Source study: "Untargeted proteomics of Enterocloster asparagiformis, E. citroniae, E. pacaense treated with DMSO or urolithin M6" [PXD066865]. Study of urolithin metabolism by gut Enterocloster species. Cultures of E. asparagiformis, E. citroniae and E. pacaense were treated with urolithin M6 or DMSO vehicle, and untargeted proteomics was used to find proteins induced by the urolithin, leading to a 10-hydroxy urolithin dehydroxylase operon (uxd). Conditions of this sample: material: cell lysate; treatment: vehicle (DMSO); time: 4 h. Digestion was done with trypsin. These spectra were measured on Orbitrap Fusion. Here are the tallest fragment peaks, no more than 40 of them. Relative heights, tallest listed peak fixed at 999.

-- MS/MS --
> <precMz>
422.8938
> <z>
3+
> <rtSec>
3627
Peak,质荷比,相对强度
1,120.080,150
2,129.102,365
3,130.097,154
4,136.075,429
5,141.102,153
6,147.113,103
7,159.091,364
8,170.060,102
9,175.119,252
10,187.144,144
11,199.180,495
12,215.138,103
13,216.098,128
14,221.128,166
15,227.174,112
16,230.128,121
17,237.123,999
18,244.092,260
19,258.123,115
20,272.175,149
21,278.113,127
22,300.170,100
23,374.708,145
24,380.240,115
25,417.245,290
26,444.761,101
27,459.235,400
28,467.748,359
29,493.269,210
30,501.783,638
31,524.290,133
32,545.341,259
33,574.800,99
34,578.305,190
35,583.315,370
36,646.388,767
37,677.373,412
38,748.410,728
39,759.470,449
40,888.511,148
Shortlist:
1) TYNEITKLER | very strong, 99%
Molecular formula: C55H91N15O19
Monoisotopic mass: 1265.6616 Da
Error: -1.6 ppm
Matched intensity: 54%
Backbone bonds with an ion: 8 of 9
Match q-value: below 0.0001
Matched peaks:
136.08,Imm-Y
175.12,y1
187.14,int. IT-CO
215.14,int. IT
216.10,int. NE-CO
237.12,a2
244.09,int. NE
278.11,int. YN
380.24,y6²⁺
417.25,y3
444.76,y7²⁺
493.27,y8-NH3²⁺
501.78,y8²⁺
545.34,y4
574.80,y9-NH3²⁺
583.32,y9²⁺
646.39,y5
759.47,y6
888.51,y7